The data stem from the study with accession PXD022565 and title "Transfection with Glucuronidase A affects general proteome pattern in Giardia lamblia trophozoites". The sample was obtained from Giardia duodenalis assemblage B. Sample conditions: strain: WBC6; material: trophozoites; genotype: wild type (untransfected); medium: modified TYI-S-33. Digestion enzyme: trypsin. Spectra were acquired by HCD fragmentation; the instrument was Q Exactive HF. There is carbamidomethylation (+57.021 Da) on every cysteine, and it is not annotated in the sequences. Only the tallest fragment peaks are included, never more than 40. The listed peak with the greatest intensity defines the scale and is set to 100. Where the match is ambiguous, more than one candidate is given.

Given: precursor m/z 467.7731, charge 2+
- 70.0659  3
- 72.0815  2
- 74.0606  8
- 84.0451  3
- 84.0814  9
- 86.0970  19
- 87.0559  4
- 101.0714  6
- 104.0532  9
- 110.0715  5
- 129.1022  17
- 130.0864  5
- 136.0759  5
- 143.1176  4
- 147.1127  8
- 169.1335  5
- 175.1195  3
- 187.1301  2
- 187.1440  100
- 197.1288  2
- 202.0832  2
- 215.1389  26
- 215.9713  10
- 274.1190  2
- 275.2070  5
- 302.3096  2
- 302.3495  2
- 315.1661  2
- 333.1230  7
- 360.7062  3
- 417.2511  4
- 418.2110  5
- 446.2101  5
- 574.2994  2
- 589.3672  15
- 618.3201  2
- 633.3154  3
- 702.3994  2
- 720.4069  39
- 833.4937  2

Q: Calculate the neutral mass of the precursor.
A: Subtract 1.00728 from the m/z and multiply the result by 2: 933.532 Da.

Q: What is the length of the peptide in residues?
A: Residue count: 8.

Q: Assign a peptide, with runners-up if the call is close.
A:
#1 TLMSNLKK - very strong, 99%

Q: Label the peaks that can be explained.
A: y1 +K at 147.1127; y2 +K at 275.2070; y5 +SNL at 589.3672; y6 +M at 720.4069; y6 2+ at 360.7062; y7 +L at 833.4937; y7 2+ at 417.2511; b2 +TL at 215.1389; y1-H2O at 129.1022; y1-NH3 at 130.0864; y6-H2O at 702.3994; b2-H2O at 197.1288; a1 at 74.0606; a2 at 187.1440; internal-SN at 202.0832; internal-SNL at 315.1661; internal-MSN at 333.1230; internal-LMSN at 446.2101; imm K-NH3 at 84.0814; imm L/I at 86.0970; imm N at 87.0559; imm M at 104.0532

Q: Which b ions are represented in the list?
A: b2.

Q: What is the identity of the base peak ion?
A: mz=187.1440; ion=a2; description=the first 2 residues (TL), charge 1+, minus CO